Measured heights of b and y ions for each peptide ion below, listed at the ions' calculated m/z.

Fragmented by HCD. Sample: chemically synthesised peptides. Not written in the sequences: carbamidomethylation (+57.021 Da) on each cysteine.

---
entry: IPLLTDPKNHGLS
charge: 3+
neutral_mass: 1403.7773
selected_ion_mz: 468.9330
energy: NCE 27
mz_array: [106.050,211.144,219.134,324.228,376.706,437.312,484.743,527.257,541.285,593.833,597.828,646.354,653.387,655.352,752.405,867.432,968.480,1081.564]
intensity_array: [30,110,10,80,999,20,20,20,90,50,110,290,160,20,60,10,30,20]
assignment: ["y1","b2","y2","b3","y7 2+","b4","y9 2+","y5","y10 2+","b11 2+","y11 2+","y12 2+","b6","y6","y7","y8","y9","y10"]

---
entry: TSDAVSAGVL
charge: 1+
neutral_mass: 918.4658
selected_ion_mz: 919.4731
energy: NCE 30
mz_array: [132.102,189.087,231.170,288.192,304.114,375.151,474.219,561.251,632.289,689.310,788.378]
intensity_array: [20,70,50,40,480,999,360,130,100,460,140]
assignment: ["y1","b2","y2","y3","b3","b4","b5","b6","b7","b8","b9"]

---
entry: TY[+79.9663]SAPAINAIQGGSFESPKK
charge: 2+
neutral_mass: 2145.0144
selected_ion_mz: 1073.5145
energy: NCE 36
mz_array: [147.113,345.085,372.261,432.117,459.293,503.154,735.404,784.328,822.436,879.457,936.479,1064.537,1177.621,1248.658,1362.701,1475.785,1643.875]
intensity_array: [90,999,549,759,480,480,150,110,490,180,849,599,639,440,799,150,559]
assignment: ["y1","b2","y3","b3","y4","b4","y6","b7","y7","y8","y9","y10","y11","y12","y13","y14","y16"]

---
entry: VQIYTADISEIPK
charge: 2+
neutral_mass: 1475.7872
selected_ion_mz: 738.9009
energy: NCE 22
mz_array: [147.113,228.134,244.166,341.218,357.250,486.292,504.282,573.324,605.329,625.337,676.366,686.408,689.367,791.393,801.435,872.472,904.477,973.520,991.509,1136.583,1233.636,1249.667]
intensity_array: [100,999,370,380,180,60,120,90,50,120,40,90,80,50,130,190,50,450,30,739,190,879]
assignment: ["y1","b2","y2","b3","y3","y4","b4","y5","b5","y11 2+","b6","y6","y12 2+","b7","y7","y8","b8","y9","b9","y10","b11","y11"]

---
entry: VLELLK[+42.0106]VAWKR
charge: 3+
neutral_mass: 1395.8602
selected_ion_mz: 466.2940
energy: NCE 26
mz_array: [175.119,213.160,303.214,342.202,415.256,471.798,489.293,528.340,560.330,592.861,649.403,659.399,829.504,942.588,1055.672]
intensity_array: [30,180,20,40,80,180,40,270,100,999,420,120,80,40,10]
assignment: ["y1","b2","y2","b3","y6 2+","y7 2+","y3","y8 2+","y4","y9 2+","y10 2+","y5","y6","y7","y8"]

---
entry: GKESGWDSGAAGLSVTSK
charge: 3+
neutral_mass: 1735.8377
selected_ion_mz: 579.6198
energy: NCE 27
mz_array: [147.113,186.124,234.145,315.166,317.692,335.193,380.667,381.721,402.198,417.240,424.183,434.261,452.693,459.220,488.212,489.267,521.293,523.731,552.241,608.783,634.377,645.299,652.299,691.398,760.326,762.436,795.873,833.473,847.358,890.494,904.380,975.417,977.526,1046.454,1092.553,1103.475]
intensity_array: [40,80,50,20,60,110,20,90,30,30,30,100,20,20,90,10,500,60,30,10,220,80,10,999,120,519,10,80,40,110,160,270,60,40,20,80]
assignment: ["y1","b2","y2","b3","y6 2+","y3","b7 2+","y8 2+","b4","y9 2+","b8 2+","y4","b9 2+","b5","b10 2+","y11 2+","y5","b11 2+","b12 2+","b13 2+","y6","b6","b14 2+","y7","b7","y8","b17 2+","y9","b8","y10","b9","b10","y11","b11","y12","b12"]

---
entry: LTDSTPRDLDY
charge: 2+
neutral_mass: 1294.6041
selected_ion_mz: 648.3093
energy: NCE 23
mz_array: [182.081,215.139,297.108,330.166,410.192,417.198,443.717,518.246,541.243,557.772,591.767,681.320,771.400,778.373,879.421,886.427,966.453,999.511,1081.480,1114.537,1182.527]
intensity_array: [260,769,250,190,10,120,20,140,40,360,150,40,50,969,220,40,310,170,999,210,260]
assignment: ["y1","b2","y2","b3","y3","b4","b8 2+","b5","y9 2+","b10 2+","y10 2+","y5","b7","y6","y7","b8","y8","b9","y9","b10","y10"]

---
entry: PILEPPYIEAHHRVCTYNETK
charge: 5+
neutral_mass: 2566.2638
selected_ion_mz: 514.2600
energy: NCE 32
mz_array: [147.113,211.144,246.127,248.160,324.228,377.203,436.544,453.271,482.230,491.246,505.909,548.923,550.324,585.782,586.618,640.972,654.309,673.323,705.674,722.841,755.357,758.360,777.415,810.440,822.881,879.423,960.955,1014.456]
intensity_array: [380,669,50,539,490,40,20,999,130,80,120,110,629,70,559,549,420,699,70,250,60,370,30,50,579,400,190,40]
assignment: ["y1","b2","y4 2+","y2","b3","y3","y10 3+","b4","y11 3+","y4","y12 3+","y13 3+","b5","y9 2+","y14 3+","y15 3+","y5","y16 3+","y17 3+","y11 2+","y6","y12 2+","b13 2+","b7","y13 2+","y14 2+","y15 2+","y8"]

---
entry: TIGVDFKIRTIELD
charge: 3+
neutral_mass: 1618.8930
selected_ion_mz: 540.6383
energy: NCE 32
mz_array: [134.045,215.139,247.129,272.160,494.295,566.330,567.830,622.872,625.343,674.877,687.393,703.388,746.404,759.930,859.488,874.503,987.583,1030.604,1134.652,1249.679]
intensity_array: [400,400,200,80,40,160,120,160,200,40,160,999,160,120,240,40,160,80,80,80]
assignment: ["y1","b2","y2","b3","y8 2+","b10 2+","y9 2+","b11 2+","y10 2+","y11 2+","b12 2+","y12 2+","y6","y13 2+","y7","b8","y8","b9","y9","y10"]

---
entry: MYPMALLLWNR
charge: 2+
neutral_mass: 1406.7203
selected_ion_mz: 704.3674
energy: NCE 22
mz_array: [289.162,295.111,392.164,475.241,557.315,588.325,594.241,638.847,701.409,707.326,814.493,820.410,885.531,933.494,1016.571,1113.624]
intensity_array: [20,100,10,70,999,70,20,30,60,30,50,30,50,20,20,190]
assignment: ["y2","b2","b3","y3","y9 2+","y4","b5","y10 2+","y5","b6","y6","b7","y7","b8","y8","y9"]

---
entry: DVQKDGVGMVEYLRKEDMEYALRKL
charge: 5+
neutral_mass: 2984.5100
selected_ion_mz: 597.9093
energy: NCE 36
mz_array: [132.102,215.103,260.197,300.713,343.161,382.245,416.298,446.766,512.286,529.382,569.800,586.283,600.419,609.998,643.305,653.012,686.035,729.715,742.373,748.722,763.482,776.419,799.394,800.752,832.961,839.094,892.525,914.493,979.014,1023.566,1028.548,1122.579]
intensity_array: [176,940,176,176,235,411,235,59,235,529,59,118,823,411,764,823,999,176,118,940,646,118,176,59,176,118,235,353,529,118,294,118]
assignment: ["y1","b2","y2","y5 2+","b3","y6 2+","y3","y7 2+","y8 2+","y4","y9 2+","b5","y5","y14 3+","b6","y15 3+","y16 3+","y17 3+","b7","y18 3+","y6","y12 2+","b8","y20 3+","y13 2+","y21 3+","y7","y14 2+","y15 2+","y8","y16 2+","y18 2+"]

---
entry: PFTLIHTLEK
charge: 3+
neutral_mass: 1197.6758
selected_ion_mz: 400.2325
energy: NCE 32
mz_array: [147.113,245.128,276.155,314.177,346.176,355.205,370.719,389.239,405.729,427.261,459.260,477.785,490.287,526.792,551.319,572.344,627.346,709.403,740.430,810.451,853.514,954.562]
intensity_array: [779,609,490,460,789,320,250,420,220,170,440,260,999,20,80,130,989,30,619,20,330,150]
assignment: ["y1","b2","y2","y5 2+","b3","b6 2+","y6 2+","y3","b7 2+","y7 2+","b4","y8 2+","y4","b9 2+","y9 2+","b5","y5","b6","y6","b7","y7","y8"]